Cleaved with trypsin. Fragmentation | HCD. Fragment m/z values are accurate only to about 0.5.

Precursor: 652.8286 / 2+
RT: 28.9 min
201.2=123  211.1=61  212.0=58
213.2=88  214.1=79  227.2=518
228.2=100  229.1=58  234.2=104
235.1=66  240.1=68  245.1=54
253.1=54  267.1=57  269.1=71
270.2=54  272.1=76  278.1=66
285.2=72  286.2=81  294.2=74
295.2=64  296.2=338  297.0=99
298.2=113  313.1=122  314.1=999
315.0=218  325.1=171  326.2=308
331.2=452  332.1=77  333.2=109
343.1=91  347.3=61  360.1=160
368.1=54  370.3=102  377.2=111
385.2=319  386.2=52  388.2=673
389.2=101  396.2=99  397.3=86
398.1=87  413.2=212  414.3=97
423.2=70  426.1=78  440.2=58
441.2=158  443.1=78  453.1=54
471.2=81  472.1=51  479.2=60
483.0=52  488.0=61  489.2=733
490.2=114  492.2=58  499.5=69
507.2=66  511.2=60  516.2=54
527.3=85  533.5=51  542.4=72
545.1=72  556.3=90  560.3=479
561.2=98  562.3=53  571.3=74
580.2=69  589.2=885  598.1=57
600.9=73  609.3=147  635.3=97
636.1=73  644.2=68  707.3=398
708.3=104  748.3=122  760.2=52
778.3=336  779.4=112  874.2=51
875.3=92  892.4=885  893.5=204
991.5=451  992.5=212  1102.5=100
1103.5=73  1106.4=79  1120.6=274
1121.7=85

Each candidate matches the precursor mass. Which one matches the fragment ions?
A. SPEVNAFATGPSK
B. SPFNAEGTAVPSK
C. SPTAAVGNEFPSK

(A)

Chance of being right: 0.99
Explained peaks: y2 at 234.2 | a3 at 286.2 | b3-H2O at 296.2 | b3 at 314.1 | y3 at 331.2 | y4-H2O at 370.3 | y4 at 388.2 | y4 13C at 389.2 | b4 at 413.2 | y5-H2O at 471.2 | y5 at 489.2 | y5 13C at 490.2 | b5 at 527.3 | y6-H2O at 542.4 | y6 at 560.3 | y6 13C at 561.2 | b6-H2O at 580.2 | y12++ at 609.3 | y7 at 707.3 | y7 13C at 708.3 | y8 at 778.3 | y8 13C at 779.4 | y9 at 892.4 | y9 13C at 893.5 | y10 at 991.5 | y10 13C at 992.5 | y11-H2O at 1102.5 | y11 at 1120.6 | y11 13C at 1121.7